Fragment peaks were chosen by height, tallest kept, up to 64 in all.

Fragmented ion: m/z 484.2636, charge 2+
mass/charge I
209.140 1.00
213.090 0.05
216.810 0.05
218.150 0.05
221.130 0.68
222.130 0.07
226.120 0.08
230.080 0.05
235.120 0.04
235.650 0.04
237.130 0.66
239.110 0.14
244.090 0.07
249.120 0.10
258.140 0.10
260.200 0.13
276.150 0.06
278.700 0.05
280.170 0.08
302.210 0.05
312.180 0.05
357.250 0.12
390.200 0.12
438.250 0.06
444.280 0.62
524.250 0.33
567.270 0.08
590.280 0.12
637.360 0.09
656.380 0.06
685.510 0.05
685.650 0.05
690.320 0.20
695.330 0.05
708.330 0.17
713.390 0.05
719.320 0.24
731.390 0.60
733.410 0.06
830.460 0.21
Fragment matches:
m/z 209.140: a2
m/z 237.130: b2
m/z 260.200: y2
m/z 276.150: b3-H2O
m/z 444.280: y4
m/z 524.250: b5
m/z 690.320: b7-H2O
m/z 708.330: b7
m/z 713.390: y7-H2O
m/z 731.390: y7
m/z 830.460: y8
Suggested sequence: HVGTEPSIK
Match confidence: 95%
Modifications: none
Molecular formula: C42H70N12O14
Calculated mass: 966.5134 Da
Precursor mass error: -0.8 ppm
Share of listed intensity explained: 59%
Cleavages seen: 4 of 8
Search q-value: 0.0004
From protein: Dolichyl-diphosphooligosaccharide--protein glycosyltransferase subunit 2 (Rpn2, P25235)
Residues: 221-229
Species: Rattus norvegicus

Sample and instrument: In terms of species, the sample is from Rattus norvegicus. Protease for the digest: trypsin. Measurements were performed with Q Exactive HF-X as the instrument.